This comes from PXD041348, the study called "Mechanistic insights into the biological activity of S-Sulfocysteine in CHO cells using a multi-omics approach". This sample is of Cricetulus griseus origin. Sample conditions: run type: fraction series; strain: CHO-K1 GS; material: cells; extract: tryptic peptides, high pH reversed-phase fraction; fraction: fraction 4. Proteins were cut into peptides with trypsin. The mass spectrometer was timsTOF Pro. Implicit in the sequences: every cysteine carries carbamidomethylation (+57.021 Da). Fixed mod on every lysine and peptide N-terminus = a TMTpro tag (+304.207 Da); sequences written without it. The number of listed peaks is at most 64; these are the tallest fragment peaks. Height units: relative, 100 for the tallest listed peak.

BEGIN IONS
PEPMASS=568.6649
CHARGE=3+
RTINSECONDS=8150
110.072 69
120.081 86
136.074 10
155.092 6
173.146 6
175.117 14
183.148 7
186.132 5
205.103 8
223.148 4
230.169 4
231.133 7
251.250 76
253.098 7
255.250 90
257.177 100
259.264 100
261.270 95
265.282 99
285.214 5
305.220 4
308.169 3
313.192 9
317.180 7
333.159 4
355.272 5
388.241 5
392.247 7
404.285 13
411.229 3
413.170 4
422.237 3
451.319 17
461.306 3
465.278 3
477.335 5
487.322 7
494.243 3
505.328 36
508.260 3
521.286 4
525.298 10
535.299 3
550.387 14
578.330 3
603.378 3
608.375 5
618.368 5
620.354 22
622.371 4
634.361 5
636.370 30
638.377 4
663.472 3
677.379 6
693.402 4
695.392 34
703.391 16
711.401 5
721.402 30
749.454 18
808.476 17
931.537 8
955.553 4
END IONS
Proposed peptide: VTMLFLGLHNVR
Posterior probability: 90%
Could also be: n/a
Modifications: only the fixed ones | Calculated mass: 1702.9877 Da | Share of listed intensity explained: 30% | Source protein: Aspartate--tRNA ligase, cytoplasmic (Dars1, A0A8C2N5R4) | Organism: Cricetulus griseus
Annotated peaks:
ion	m/z
immonium H	110.072
immonium F	120.081
y1	175.117
internal GLH	308.169
b1	404.285
a2	477.335
b2-H2O	487.322
b2	505.328
y4-NH3	508.260
y4	525.298
a3	608.375
b3-H2O	618.368
b3	636.370
y5	638.377
y6	695.392
b4	749.454
y7	808.476
y8	955.553